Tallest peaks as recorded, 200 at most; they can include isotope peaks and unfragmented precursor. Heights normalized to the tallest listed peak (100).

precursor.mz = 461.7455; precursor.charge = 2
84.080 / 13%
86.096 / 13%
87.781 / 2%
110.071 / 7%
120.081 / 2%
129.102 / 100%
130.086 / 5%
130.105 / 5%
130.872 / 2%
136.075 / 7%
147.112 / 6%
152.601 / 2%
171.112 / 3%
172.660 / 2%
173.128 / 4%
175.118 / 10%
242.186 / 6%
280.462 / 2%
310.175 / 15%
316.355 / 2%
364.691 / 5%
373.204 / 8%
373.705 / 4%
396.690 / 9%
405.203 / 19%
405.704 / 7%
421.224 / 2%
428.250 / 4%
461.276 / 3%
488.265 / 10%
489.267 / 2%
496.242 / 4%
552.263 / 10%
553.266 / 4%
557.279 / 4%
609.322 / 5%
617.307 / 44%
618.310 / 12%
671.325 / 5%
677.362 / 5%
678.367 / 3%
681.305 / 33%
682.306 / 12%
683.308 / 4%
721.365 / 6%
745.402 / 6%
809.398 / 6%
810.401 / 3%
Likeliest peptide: IKEMVM[+15.9949]R
ID confidence: probable
Also possible: IKEM[+15.9949]VMR (outside chance)
Localization is not certain.
PTMs: oxidation on M6 | Monoisotopic mass: 921.4776 Da | Mass error: -1.2 ppm | Explained intensity: 53% | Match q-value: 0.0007 | Neutral mass: 921.476 Da | Residues whose order the peaks leave open: V5-M6
Assignments, assuming the first:
175.118: y1
421.224: y3
552.263: y4
681.305: y5
809.398: y6
405.203: y6 2+
242.186: b2
488.265: y4-CH4SO
617.307: y5-CH4SO
745.402: y6-CH4SO
373.204: y6-CH4SO 2+
396.690: y6-NH3 2+
84.080: immonium K-NH3
86.096: immonium L/I
373.705: y6-CH4SO 2+ iso1
405.704: y6 2+ iso1
489.267: y4-CH4SO iso1
553.266: y4 iso1
618.310: y5-CH4SO iso1
682.306: y5 iso1
683.308: y5 iso2
810.401: y6 iso1

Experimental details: Organism(s): Prevotella intermedia ATCC 25611 = DSM 20706. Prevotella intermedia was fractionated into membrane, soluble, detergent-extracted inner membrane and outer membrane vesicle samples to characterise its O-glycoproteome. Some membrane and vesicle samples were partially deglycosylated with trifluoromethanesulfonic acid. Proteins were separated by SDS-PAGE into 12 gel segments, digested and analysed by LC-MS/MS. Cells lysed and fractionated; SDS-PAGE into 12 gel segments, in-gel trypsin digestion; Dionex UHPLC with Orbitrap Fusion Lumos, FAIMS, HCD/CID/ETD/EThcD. Recorded for this sample: strain: ATCC 25611. The peptides come from proteins digested with trypsin. Data were collected on Orbitrap Fusion Lumos.